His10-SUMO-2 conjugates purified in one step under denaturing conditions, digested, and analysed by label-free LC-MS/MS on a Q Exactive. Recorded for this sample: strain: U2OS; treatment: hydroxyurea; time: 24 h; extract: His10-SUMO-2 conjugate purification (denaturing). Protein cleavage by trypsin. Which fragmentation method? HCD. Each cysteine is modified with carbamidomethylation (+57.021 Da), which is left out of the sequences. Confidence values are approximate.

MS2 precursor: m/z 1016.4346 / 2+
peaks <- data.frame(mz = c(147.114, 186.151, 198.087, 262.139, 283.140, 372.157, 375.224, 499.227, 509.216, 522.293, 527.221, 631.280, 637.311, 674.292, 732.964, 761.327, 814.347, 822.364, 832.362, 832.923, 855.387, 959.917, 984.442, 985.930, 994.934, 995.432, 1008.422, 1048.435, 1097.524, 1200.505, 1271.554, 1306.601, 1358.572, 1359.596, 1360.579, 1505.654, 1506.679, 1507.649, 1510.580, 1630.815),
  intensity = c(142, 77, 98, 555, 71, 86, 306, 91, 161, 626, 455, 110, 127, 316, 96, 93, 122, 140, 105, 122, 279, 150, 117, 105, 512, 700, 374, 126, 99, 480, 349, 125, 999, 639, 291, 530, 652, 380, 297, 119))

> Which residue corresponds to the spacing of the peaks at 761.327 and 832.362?
Here the gap is 71.035, a match for alanine (A) with its residue mass of 71.037.

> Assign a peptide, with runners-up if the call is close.
- [+43.0058]-ATSSHFSASEESMDFLDK | 99%

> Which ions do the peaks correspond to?
y12 (1358.572); y4 (522.293); y2 (262.139); y13 (1505.654); y10 (1200.505); b5 (527.221); y11 (1271.554); b6 (674.292); y3 (375.224); b14 (1510.580); y7 (855.387); b5-H2O (509.216); y1 (147.114); y5 (637.311); b10 (1048.435); b8-H2O (814.347); y8 (984.442); b8 (832.362); b2-H2O (198.087); b7 (761.327); a5 (499.227); b4-H2O (372.157)